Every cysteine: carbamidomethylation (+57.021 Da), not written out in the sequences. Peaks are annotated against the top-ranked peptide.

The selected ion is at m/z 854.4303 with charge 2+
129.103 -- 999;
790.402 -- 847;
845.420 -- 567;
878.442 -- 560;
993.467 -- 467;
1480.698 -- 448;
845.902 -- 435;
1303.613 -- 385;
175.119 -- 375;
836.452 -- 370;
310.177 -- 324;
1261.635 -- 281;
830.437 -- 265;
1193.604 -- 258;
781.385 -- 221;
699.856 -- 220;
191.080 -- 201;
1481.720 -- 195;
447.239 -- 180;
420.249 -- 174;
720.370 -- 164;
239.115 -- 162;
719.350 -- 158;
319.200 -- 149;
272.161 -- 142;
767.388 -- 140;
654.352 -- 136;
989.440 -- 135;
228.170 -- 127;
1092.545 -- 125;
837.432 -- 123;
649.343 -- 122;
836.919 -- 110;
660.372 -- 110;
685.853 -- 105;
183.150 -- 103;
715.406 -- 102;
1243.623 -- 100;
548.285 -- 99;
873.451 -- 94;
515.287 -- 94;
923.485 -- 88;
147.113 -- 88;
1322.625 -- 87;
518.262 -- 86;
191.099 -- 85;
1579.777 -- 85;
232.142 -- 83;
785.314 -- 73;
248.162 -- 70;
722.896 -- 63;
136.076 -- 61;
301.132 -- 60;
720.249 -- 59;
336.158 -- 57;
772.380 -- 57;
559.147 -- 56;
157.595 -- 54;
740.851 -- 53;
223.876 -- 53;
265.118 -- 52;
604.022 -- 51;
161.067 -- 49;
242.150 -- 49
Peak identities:
129.10,y1-H2O
136.08,imm. Y
147.11,y1
228.17,b2
239.12,internal TH
301.13,internal HY
310.18,y2
447.24,y3
515.29,b5
548.29,y4
649.34,y5
699.86,b14++
715.41,b7
720.37,y6
740.85,y14++
772.38,b15-H2O++
781.39,b15++
790.40,y15++
830.44,b8
845.42,parent-H2O++
845.90,parent-NH3++
878.44,y8
993.47,y9
1092.55,y10
1193.60,y11
1243.62,b13-H2O
1261.64,b13
1322.63,y12
1480.70,y14
1579.78,y15
Ranking:
1. KVGTETVDGTATTHYK 0.99
Modified residues: none
Monoisotopic mass: 1706.8475 Da
Cleavages seen: 13 of 15
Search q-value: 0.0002
Protein match: LppX_LprAFG lipoprotein (SRIMR7_37200, A0ABY3ZDB8)
Residues: 178-193
Observed mass: 1706.846 Da

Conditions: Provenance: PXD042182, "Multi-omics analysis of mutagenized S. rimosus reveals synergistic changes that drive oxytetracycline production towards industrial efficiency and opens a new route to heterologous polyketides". Sampled organism(s): Streptomyces rimosus subsp. rimosus. Recorded for this sample: material: cells. The peptides come from proteins digested with trypsin. Run on Q Exactive HF. Fragment peaks have been charge-reduced to 1+ wherever their charge could be determined.